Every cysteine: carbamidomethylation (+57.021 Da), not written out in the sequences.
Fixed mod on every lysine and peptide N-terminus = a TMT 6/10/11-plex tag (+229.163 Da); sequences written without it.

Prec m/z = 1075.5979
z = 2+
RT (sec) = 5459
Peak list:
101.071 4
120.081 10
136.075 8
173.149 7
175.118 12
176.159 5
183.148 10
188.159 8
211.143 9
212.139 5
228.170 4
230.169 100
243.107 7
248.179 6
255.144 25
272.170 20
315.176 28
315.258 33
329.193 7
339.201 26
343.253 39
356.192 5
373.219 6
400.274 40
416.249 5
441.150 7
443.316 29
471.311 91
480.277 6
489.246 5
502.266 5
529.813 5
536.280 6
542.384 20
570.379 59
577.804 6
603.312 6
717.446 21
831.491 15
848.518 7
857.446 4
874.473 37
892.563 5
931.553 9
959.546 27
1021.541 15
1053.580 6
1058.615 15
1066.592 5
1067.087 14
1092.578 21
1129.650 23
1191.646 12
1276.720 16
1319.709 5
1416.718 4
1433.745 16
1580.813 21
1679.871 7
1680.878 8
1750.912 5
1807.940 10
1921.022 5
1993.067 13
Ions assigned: y1 = 175.118 | y2 = 272.170 | y3 = 373.219 | y4 = 536.280 | y7 = 874.473 | y8 = 1021.541 | y9 = 1092.578 | y10 = 1191.646 | y11 = 1319.709 | y12 = 1433.745 | y13 = 1580.813 | y14 = 1679.871 | y15 = 1750.912 | y16 = 1807.940 | b1 = 343.253 | b2 = 400.274 | b3 = 471.311 | b4 = 570.379 | b5 = 717.446 | b6 = 831.491 | b7 = 959.546 | b8 = 1058.615 | b9 = 1129.650 | b10 = 1276.720 | y2-NH3 = 255.144 | y3-NH3 = 356.192 | y7-NH3 = 857.446 | y8-H2O^2 = 502.266 | y12-NH3 = 1416.718 | a1 = 315.258 | a3 = 443.316 | a4 = 542.384 | a7 = 931.553 | p-H2O^2 = 1066.592 | p-NH3^2 = 1067.087 | PL-CO internal = 183.148 | PL internal = 211.143 | NQ internal = 243.107 | PLQ internal = 339.201 | VFNQ internal = 489.246 | PLQYT internal = 603.312 | imm Q = 101.071 | imm F = 120.081 | imm Y = 136.075 | intact tag = 230.169 | y14+i = 1680.878
Match: LGAVFNQVAFPLQYTPR, probability 0.99
Chemical formula: C99[13C]4H157N24[15N]O25 | Explained intensity: 87% | Protein: Splicing factor 3B subunit 3 (Sf3b3, Q921M3) | Protein positions: 770-786 | Taxon: Mus musculus | Observed mass: 2149.181 Da | Residues the ladder does not order: P11-Q13

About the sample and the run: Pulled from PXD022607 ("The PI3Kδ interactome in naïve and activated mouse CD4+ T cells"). The biological material was derived from Mus musculus. Sample conditions: material: CD4+ T cell blasts; extract: streptavidin affinity purification; mixed: p110δ-AviTag vs control pull-down, unstimulated vs TCR-stimulated. The digestion used trypsin. Peptides were fragmented with HCD and the spectra were recorded on Q Exactive Plus.